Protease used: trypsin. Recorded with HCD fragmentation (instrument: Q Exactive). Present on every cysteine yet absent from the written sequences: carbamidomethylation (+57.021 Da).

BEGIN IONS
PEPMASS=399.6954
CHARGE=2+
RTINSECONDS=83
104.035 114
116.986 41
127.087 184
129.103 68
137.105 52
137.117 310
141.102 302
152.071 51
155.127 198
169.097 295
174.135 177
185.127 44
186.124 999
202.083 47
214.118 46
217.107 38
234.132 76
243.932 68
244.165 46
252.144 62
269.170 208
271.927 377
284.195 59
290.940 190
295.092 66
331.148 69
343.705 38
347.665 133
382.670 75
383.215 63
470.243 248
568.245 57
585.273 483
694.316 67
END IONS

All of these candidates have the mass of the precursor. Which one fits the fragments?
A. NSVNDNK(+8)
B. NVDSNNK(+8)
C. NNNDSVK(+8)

The answer is B.

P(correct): 99%
Fragment ions: 155.127 (y(1)) | 269.170 (y(2)) | 383.215 (y(3)) | 470.243 (y(4)) | 585.273 (y(5)) | 214.118 (b(2)) | 137.117 (y(1)-H2O) | 252.144 (y(2)-NH3) | 568.245 (y(5)-NH3) | 186.124 (a(2)) | 202.083 (int(SN))